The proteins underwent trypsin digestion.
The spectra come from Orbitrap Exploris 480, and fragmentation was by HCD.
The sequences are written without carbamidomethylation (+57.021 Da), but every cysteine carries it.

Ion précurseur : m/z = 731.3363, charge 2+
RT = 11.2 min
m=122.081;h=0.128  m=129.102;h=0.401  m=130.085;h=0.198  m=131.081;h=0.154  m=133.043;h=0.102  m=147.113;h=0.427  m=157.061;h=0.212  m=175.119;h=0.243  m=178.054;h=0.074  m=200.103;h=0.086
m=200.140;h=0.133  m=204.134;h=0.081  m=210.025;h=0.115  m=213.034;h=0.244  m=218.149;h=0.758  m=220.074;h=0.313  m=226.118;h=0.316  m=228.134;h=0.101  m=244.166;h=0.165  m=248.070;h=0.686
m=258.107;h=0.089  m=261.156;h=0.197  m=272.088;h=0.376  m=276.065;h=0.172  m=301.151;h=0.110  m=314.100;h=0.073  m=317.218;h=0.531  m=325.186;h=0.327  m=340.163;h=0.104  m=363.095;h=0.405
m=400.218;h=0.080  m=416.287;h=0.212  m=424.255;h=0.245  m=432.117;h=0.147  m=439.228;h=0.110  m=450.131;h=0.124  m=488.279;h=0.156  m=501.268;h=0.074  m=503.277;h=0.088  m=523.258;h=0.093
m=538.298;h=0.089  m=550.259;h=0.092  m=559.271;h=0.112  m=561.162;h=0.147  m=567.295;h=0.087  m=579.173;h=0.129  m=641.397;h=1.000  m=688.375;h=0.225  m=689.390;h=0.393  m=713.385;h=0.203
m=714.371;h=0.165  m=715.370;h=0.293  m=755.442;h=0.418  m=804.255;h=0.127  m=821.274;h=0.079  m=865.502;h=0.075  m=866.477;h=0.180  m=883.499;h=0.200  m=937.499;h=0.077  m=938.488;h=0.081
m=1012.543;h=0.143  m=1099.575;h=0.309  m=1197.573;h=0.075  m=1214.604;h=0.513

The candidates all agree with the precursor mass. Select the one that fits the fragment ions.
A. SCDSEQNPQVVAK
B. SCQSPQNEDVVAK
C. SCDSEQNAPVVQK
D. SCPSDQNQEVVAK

A, SCDSEQNPQVVAK.

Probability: 99%
Fragment assignments: 129.102 (y1-H2O) | 130.085 (y1-NH3) | 133.043 (imm(C(cam))) | 147.113 (y1) | 200.140 (y2-H2O) | 218.149 (y2) | 220.074 (a2) | 226.118 (int PQ) | 228.134 (int QV) | 248.070 (b2) | 258.107 (int EQ) | 276.065 (int CD) | 317.218 (y3) | 325.186 (int PQV) | 340.163 (int QNP) | 363.095 (b3) | 416.287 (y4) | 424.255 (int PQVV) | 432.117 (b4-H2O) | 439.228 (int NPQV) | 450.131 (b4) | 561.162 (b5-H2O) | 579.173 (b5) | 641.397 (y6) | 755.442 (y7) | 804.255 (b7-NH3) | 821.274 (b7) | 866.477 (y8-NH3) | 883.499 (y8) | 1012.543 (y9) | 1099.575 (y10) | 1197.573 (y11-NH3) | 1214.604 (y11)